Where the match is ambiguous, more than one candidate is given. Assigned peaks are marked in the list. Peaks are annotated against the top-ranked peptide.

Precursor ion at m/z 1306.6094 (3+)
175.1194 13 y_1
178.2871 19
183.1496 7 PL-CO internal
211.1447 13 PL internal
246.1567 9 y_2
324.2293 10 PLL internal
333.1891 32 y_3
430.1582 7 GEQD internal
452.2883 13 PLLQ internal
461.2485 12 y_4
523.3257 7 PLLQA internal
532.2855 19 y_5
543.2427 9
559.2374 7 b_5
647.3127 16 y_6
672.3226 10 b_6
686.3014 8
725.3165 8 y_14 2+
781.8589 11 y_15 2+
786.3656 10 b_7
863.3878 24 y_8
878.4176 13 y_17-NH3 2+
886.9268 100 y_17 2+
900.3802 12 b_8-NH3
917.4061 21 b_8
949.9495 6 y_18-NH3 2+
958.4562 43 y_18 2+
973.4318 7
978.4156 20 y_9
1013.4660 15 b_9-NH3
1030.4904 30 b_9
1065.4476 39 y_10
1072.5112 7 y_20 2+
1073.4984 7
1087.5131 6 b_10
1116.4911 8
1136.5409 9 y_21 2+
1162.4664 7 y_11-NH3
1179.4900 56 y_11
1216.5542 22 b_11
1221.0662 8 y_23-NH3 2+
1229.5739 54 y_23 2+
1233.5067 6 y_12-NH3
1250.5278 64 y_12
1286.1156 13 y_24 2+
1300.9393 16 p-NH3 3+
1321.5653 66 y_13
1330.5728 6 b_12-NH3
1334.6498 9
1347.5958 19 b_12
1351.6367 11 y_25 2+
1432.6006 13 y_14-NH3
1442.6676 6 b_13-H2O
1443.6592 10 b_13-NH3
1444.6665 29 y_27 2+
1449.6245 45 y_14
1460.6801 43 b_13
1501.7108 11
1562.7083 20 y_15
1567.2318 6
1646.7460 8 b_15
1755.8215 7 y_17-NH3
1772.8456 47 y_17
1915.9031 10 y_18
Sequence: LSNDELNMLGEMIGEQDIE(me)PLLQAANSDSEDAQSAR, probability 0.85
Modified residues: methylation on E19; Theoretical neutral mass: 3916.7943 Da; Precursor mass error: +3.1 ppm; Protein: RNA polymerase-associated protein RapA (rapA, P60241); Position in protein: 365-400; Taxon: Escherichia coli

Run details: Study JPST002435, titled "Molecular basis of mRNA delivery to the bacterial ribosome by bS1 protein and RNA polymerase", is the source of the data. The sample material stems from Escherichia coli. The study examines how the 30S ribosomal subunit is recruited to mRNAs by ribosomal protein bS1 and RNA polymerase, combining cryo-EM, single-molecule fluorescence and whole-cell cross-linking mass spectrometry. These runs are peptide size-exclusion fractions of one cross-linked E. coli sample enriched by RNA polymerase (RpoB) pull-down, each injected once or twice. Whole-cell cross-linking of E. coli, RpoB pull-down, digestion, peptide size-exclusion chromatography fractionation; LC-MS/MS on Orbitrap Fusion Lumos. The sample: fraction: peptide SEC fraction 5. Digested with trypsin. Spectra from Orbitrap Fusion Lumos, fragmentation method HCD.